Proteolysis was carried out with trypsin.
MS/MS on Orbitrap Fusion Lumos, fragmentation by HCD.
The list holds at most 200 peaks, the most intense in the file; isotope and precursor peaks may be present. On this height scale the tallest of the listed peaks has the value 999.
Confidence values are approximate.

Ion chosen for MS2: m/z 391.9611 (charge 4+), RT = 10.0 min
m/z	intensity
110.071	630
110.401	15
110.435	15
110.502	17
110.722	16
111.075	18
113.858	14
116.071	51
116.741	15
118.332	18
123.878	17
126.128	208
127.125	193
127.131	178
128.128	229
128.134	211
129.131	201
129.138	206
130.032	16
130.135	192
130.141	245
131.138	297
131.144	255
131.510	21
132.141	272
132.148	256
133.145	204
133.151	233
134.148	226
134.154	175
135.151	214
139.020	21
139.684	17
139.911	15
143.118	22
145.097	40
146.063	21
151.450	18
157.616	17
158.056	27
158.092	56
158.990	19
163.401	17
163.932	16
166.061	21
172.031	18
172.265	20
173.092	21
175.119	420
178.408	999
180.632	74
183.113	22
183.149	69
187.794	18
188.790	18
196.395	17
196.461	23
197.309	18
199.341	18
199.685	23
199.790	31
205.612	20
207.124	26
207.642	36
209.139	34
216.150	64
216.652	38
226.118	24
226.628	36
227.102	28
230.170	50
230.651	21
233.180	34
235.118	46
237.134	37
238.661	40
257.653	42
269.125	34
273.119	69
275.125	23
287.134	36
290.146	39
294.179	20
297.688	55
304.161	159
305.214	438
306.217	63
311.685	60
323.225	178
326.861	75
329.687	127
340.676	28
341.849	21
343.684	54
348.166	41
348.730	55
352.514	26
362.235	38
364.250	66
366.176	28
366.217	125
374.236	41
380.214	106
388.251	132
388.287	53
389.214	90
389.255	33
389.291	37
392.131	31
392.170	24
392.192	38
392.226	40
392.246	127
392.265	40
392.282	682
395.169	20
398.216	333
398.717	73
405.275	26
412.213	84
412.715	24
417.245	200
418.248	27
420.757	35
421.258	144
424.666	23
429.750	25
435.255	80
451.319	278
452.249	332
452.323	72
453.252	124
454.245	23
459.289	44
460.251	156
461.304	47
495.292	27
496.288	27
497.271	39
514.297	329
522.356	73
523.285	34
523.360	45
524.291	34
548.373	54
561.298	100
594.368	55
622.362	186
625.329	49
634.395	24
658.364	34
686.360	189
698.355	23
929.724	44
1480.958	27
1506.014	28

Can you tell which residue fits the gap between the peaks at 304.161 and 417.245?
Gap of 113.084 observed, consistent with residue mass 113.084 for leucine or isoleucine (L/I).

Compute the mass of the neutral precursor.
The neutral mass is 1563.815 Da, from (m/z − 1.00728) × 4.

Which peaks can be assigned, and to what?
175.12 -> y1 +R, 304.16 -> y2 +E, 417.25 -> y3 +L, 514.30 -> y4 +P, 257.65 -> y4++, 452.25 -> b1 +(+304.21)-M(+15.99), 686.36 -> b3 +PH, 343.68 -> b3++, 412.21 -> b4++ +H, 158.09 -> y1-NH3, 287.13 -> y2-NH3, 496.29 -> y4-H2O, 497.27 -> y4-NH3, 625.33 -> y5-H2O, 622.36 -> b3-CH4SO, 658.36 -> a3, 348.17 -> internal HVE-H2O, 366.18 -> internal HVE, 110.07 -> immonium H, 305.21 -> tag ion, 126.13 -> tag reporter, 127.13 -> tag reporter, 127.13 -> tag reporter, 128.13 -> tag reporter, 128.13 -> tag reporter, 129.13 -> tag reporter, 129.14 -> tag reporter, 130.14 -> tag reporter, 130.14 -> tag reporter, 131.14 -> tag reporter, 131.14 -> tag reporter, 132.14 -> tag reporter, 132.15 -> tag reporter, 133.15 -> tag reporter, 133.15 -> tag reporter, 134.15 -> tag reporter, 134.15 -> tag reporter, 135.15 -> tag reporter, 306.22 -> tag ion isotope, 412.72 -> b4++ isotope, 418.25 -> y3 isotope, 453.25 -> b1 isotope

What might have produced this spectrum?
(+304.21)-M(+15.99)PHHVEPLER (confident, 99%)

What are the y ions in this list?
y1, y2, y3 and y4.

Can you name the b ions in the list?
b1, b3 and b4.

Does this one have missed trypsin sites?
Missed sites: 0.

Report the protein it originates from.
Serpin H1 (SERPINH1, P50454), residues 271 to 280.